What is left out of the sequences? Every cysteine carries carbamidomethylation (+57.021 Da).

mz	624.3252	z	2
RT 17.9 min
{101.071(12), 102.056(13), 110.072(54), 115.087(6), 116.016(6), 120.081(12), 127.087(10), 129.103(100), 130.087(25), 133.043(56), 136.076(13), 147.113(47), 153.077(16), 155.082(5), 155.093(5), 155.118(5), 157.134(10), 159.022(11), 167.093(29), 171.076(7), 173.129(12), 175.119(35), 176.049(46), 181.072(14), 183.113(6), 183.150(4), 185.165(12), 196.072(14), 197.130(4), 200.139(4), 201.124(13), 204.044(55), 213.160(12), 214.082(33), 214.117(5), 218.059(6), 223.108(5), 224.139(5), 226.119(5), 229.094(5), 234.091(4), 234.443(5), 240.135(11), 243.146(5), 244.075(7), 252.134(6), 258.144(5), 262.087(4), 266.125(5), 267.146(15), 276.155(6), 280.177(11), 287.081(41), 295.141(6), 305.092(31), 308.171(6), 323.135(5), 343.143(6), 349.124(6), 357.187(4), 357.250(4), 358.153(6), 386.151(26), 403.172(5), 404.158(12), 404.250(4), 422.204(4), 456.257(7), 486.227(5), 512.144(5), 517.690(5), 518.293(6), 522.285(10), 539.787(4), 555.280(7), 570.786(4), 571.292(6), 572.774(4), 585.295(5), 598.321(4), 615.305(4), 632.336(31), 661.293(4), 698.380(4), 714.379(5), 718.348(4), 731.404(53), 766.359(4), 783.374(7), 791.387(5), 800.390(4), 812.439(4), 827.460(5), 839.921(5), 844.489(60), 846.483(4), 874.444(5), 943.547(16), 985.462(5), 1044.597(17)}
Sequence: [Carbamyl]-CTVIVNNKEK, 99%
Modifications: carbamylation on the N-terminus | Elemental formula: C51H90N16O18S | Calculated mass: 1246.6340 Da | Intensity explained: 51% | Bond coverage: 9 of 9 | Protein's organism: Homo sapiens | Order not fixed by the main ion series: none
Fragment matches:
m/z 147.113: y1
m/z 276.155: y2
m/z 404.250: y3
m/z 518.293: y4
m/z 632.336: y5
m/z 731.404: y6
m/z 844.489: y7
m/z 1044.597: y9
m/z 204.044: b1
m/z 305.092: b2
m/z 404.158: b3
m/z 129.103: y1-18
m/z 130.087: y1-17
m/z 258.144: y2-18
m/z 615.305: y5-17
m/z 714.379: y6-17
m/z 827.460: y7-17
m/z 287.081: b2-18
m/z 386.151: b3-18
m/z 176.049: a1
m/z 357.187: internal-NNK
m/z 456.257: internal-VNNK
m/z 486.227: internal-NNKE
m/z 102.056: imm. E
m/z 133.043: imm. C(cam)

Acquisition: This sample is of Homo sapiens origin. Conditions of this sample: material: lung tissue; clinical group: adjacent non-tumor lung; method: label-free LC-MS/MS, Q Exactive, basic reversed-phase fractionation; fraction: bRPLC fraction 01. Digestion of the proteins employed trypsin. For these spectra the fragmentation method was HCD.